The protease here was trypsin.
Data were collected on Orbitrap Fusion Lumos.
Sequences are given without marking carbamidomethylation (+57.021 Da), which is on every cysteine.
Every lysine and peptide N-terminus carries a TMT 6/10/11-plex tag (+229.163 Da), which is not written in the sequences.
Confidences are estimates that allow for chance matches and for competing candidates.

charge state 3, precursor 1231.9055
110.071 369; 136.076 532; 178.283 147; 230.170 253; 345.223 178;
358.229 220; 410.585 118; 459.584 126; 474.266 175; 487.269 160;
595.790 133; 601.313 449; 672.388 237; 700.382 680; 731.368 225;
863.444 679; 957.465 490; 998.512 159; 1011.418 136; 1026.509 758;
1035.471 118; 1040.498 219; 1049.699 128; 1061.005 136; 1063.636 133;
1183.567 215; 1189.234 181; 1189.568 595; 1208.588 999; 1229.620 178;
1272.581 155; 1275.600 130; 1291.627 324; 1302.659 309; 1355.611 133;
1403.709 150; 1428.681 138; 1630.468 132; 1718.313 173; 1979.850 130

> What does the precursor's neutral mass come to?
With 1.00728 as the proton mass, (m/z − 1.00728) × 3 = 3692.695 Da.

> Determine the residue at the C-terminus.
R, arginine.

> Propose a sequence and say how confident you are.
* QENVYYYITTLNENYHM[Oxidation]PAM[Oxidation]PEGAEEGIR [high]

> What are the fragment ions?
- immonium H, 110.071
- immonium Y, 136.076
- cleaved tag, 230.170
- y3, 345.223
- b1, 358.229
- y4, 474.266
- b2, 487.269
- b3, 601.313
- a4, 672.388
- b4, 700.382
- y7, 731.368
- b5, 863.444
- y9, 957.465
- a6, 998.512
- b6, 1026.509
- y10-CH4SO, 1040.498
- b7, 1189.568
- y12-CH4SO, 1208.588
- y12, 1272.581
- b8, 1302.659
- b9, 1403.709

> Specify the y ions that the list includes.
y3, y4, y7, y9 and y12.

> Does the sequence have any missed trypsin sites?
No site was missed.